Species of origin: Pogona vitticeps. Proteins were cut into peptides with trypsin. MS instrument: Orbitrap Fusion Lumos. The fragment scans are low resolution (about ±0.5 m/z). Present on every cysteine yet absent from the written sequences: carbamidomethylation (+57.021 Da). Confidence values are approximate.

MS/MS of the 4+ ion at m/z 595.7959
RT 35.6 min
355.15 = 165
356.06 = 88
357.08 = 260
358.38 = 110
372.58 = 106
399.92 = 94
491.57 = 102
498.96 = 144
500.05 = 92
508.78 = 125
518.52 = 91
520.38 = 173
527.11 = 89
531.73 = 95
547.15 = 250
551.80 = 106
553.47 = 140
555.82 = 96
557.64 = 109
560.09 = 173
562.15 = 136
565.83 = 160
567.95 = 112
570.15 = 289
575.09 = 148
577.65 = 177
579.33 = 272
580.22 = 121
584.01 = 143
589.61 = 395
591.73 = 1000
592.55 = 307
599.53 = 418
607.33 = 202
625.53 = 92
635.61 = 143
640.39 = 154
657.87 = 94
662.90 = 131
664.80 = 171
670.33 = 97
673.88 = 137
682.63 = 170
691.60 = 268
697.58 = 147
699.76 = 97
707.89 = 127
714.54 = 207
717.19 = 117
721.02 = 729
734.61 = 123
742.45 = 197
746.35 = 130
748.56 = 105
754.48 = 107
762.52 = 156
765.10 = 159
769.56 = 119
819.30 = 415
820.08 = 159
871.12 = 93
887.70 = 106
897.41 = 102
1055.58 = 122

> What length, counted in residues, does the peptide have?
Peptide length = 25 residues.

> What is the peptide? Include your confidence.
SGSGTHLGSLSAKPDSSGGGSLHQR [confident]

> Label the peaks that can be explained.
553.47  y4
599.53  y12²⁺
640.39  y5 or b7
754.48  y7
871.12  y18²⁺ or b20²⁺
897.41  b10
1055.58  b12

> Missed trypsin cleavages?
Missed sites: 0.

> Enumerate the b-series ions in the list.
b10 and b12.

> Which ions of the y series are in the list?
y4, y7 and y12.